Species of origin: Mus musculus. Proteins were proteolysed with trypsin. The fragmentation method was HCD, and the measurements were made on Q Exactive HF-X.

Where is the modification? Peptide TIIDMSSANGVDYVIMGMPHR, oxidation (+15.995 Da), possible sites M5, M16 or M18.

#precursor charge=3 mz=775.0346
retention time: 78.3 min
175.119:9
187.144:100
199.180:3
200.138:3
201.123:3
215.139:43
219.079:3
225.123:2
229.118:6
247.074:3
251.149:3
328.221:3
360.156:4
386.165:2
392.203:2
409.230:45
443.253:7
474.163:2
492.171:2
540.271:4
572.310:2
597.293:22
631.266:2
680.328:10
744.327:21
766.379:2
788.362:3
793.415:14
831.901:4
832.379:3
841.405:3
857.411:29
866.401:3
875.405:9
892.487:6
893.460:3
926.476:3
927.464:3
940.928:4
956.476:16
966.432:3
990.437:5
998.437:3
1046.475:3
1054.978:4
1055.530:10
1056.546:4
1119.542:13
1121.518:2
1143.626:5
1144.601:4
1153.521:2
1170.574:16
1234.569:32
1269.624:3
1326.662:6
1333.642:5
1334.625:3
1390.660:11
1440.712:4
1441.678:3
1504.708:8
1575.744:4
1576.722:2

Localization to M16 is in line with y4 at 540.271 and y5 at 597.293; localization to M18 is not. Ion evidence (y6 at 744.327, y7 at 857.411 and y10 at 1234.569) fits M16, not M5. The answer is M16, corresponding to TIIDMSSANGVDYVIM(ox)GMPHR.

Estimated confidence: firm, 99%
Fragment ions: 175.12 [y1] | 187.14 [a2] | 201.12 [ID-CO internal] | 215.14 [b2] | 219.08 [MS internal] | 229.12 [ID internal] | 247.07 [DM internal] | 328.22 [b3] | 360.16 [IDM internal] | 386.17 [NGVD internal] | 392.20 [y3-NH3] | 409.23 [y3] | 443.25 [b4] | 540.27 [y4] | 597.29 [y5] | 680.33 [y6-CH4SO] | 744.33 [y6] | 793.42 [y7-CH4SO] | 857.41 [y7] | 866.40 [y16-H2O++] | 875.41 [y16++] | 892.49 [y8-CH4SO] | 940.93 [y17++] | 956.48 [y8] | 998.44 [y18++] | 1046.48 [y19-NH3++] | 1054.98 [y19++] | 1119.54 [y9] | 1170.57 [y10-CH4SO] | 1234.57 [y10] | 1326.66 [y12-CH4SO] | 1333.64 [y11] | 1390.66 [y12] | 1440.71 [y13-CH4SO] | 1504.71 [y13] | 1575.74 [y14]